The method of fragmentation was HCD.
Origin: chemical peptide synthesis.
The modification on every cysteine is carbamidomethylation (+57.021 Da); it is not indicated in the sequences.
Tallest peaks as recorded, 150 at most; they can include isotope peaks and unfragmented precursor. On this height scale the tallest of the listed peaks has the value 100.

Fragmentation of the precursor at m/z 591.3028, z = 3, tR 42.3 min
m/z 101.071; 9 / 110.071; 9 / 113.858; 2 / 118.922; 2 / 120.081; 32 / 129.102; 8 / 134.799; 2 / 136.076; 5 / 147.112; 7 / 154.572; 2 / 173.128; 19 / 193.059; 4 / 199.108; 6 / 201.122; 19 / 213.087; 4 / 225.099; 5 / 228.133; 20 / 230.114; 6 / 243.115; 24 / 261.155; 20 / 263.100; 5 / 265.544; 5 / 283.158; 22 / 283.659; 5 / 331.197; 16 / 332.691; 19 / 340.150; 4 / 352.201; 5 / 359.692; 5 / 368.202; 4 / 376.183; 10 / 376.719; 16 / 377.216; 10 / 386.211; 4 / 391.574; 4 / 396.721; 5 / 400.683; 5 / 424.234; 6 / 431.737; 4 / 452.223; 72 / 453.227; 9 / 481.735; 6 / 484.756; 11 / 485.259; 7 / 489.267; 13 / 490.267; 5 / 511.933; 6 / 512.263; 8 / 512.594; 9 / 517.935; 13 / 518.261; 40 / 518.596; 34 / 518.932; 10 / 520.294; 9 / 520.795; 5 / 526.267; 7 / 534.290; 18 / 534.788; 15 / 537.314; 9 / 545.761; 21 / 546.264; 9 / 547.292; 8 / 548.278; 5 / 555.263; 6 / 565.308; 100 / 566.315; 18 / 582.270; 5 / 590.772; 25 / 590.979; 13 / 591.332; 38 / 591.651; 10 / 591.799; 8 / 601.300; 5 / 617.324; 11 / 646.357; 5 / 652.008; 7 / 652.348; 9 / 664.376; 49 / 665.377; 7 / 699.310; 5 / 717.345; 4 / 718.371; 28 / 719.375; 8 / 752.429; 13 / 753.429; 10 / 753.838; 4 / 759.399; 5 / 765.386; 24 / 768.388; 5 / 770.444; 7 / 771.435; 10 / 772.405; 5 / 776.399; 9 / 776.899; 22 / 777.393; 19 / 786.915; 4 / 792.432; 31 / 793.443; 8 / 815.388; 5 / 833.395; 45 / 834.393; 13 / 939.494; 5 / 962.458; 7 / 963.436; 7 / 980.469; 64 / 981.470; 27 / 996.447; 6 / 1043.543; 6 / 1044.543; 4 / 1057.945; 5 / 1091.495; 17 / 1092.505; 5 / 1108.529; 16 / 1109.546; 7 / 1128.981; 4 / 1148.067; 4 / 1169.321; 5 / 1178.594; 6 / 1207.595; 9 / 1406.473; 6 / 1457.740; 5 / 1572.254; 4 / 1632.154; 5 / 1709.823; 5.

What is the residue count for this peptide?
The peptide has 15 residues.

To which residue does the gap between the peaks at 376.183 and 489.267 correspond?
Gap 113.084: leucine or isoleucine (L/I), residue mass 113.084.

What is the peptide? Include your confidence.
HSNLIVQFDTQLDNK (99%)

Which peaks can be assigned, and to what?
147.112 y1, 261.155 y2, 376.183 y3, 489.267 y4, 617.324 y5, 718.371 y6, 359.692 y6^2+, 833.395 y7, 980.469 y8, 1108.529 y9, 1207.595 y10, 225.099 b2, 452.223 b4, 565.308 b5, 283.158 b5^2+, 664.376 b6, 332.691 b6^2+, 792.432 b7, 396.721 b7^2+, 939.494 b8, 129.102 y1-H2O, 815.388 y7-H2O, 962.458 y8-H2O, 963.436 y8-NH3, 481.735 y8-H2O^2+, 1091.495 y9-NH3, 545.761 y9-H2O^2+, 547.292 b5-H2O, 548.278 b5-NH3, 646.357 b6-H2O, 537.314 a5, 228.133 internal-NL, 230.114 internal-TQ, 263.100 internal-FD, 101.071 immonium Q, 110.071 immonium H, 120.081 immonium F, 283.659 b5^2+ isotope, 453.227 b4 isotope, 490.267 y4 isotope, 546.264 y9-H2O^2+ isotope, 566.315 b5 isotope, 665.377 b6 isotope, 719.375 y6 isotope, 834.393 y7 isotope, 981.470 y8 isotope, 1092.505 y9-NH3 isotope

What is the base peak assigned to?
The signal at m/z 565.308 corresponds to b5, namely the first 5 residues (HSNLI), charge 1+.